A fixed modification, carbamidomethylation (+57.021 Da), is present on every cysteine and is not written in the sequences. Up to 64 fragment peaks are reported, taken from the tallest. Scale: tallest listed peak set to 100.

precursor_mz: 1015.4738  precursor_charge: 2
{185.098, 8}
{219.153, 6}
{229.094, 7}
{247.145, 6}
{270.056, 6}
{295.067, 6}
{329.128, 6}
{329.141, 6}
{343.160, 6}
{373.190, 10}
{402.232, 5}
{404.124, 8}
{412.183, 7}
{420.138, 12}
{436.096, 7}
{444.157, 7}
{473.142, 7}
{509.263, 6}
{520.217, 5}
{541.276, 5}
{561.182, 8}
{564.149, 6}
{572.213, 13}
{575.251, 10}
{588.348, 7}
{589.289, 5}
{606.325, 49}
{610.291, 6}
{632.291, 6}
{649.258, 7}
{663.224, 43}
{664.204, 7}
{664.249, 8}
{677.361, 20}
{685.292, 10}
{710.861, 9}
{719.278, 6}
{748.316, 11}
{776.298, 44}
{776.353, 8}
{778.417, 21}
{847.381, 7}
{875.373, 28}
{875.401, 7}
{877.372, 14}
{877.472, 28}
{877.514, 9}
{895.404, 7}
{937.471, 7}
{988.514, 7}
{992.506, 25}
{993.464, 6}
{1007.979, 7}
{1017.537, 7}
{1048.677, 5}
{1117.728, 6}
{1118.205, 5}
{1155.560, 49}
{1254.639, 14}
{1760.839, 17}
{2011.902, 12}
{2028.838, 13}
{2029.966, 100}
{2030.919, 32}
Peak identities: 509.263 y4 | 606.325 y5 +P | 677.361 y6 +A | 778.417 y7 +T | 877.472 y8 +V | 992.506 y9 +D | 1155.560 y10 +Y | 1254.639 y11 +V | 404.124 b4 | 564.149 b5 +C | 663.224 b6 +V | 776.298 b7 +L | 875.373 b8 +V | 589.289 y5-17 | 748.316 a7 | 847.381 a8 | 373.190 internal CVL | 420.138 internal CCV | 436.096 internal DCC
Top candidate: GADCCVLVYDVTAPNTFK, probability 99%
Modified residues: only the fixed ones; Elemental formula: C88H136N22O29S2; Precursor error: +2.2 ppm; Share of listed intensity explained: 46%; Bonds covered: 11 of 17; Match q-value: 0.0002; Precursor neutral mass: 2028.933 Da

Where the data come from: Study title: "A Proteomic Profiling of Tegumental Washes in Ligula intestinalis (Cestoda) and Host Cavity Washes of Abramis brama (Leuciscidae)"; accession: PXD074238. The sample: extract: PBS wash with protease inhibitors. The protease used was trypsin. Instrument: timsTOF Pro.